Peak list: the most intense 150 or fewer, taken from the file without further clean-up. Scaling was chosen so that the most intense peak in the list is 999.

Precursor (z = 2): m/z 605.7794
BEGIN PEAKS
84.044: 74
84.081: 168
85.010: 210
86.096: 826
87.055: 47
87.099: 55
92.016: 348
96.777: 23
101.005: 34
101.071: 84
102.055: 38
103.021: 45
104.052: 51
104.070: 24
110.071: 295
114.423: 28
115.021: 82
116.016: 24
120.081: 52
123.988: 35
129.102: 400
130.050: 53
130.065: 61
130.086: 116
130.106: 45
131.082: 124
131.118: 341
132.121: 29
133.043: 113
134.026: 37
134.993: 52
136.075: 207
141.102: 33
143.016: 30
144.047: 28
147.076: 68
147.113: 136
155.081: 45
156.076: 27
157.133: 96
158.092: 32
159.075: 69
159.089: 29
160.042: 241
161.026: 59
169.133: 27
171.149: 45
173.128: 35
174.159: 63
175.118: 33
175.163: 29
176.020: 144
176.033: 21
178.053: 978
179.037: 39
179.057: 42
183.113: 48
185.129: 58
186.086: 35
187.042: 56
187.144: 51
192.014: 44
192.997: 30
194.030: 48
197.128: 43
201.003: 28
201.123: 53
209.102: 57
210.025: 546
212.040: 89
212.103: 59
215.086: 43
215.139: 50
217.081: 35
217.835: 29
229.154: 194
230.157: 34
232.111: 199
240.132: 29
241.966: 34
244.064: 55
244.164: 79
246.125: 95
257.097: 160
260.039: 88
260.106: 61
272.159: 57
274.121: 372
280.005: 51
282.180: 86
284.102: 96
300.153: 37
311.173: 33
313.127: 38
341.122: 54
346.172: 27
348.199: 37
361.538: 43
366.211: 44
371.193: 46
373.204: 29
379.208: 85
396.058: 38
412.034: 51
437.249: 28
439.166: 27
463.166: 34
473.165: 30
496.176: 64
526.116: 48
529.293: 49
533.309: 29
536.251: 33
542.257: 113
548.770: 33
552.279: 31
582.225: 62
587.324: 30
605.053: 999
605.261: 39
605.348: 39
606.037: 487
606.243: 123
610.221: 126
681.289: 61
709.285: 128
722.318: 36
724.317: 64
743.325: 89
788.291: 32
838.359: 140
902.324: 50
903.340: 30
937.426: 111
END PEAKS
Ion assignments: 86.096: imm L/I | 87.055: imm N | 87.099: imm L/I M+1 | 110.071: imm H | 133.043: imm C(cam) | 229.154: y2 | 230.157: y2 M+1 | 246.125: a2 | 274.121: b2 | 348.199: y3-H2O | 366.211: y3 | 437.249: y4 | 552.279: y5 | 724.317: y7 | 838.359: y8 | 937.426: y9
Putative IDs:
1) IC(+57.02)VNGDDAHPL - more likely than not

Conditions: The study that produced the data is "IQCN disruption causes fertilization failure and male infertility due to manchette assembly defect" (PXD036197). Species: Mus musculus. The sample: strain: C57BL/6J; material: testis; time: 8 weeks of age; extract: calmodulin immunoprecipitation eluate. Digestion enzyme: trypsin. The experiment used Q Exactive HF as its mass spectrometer. These are deconvoluted peaks, so an ion of higher charge, the precursor included, can appear at its 1+ m/z.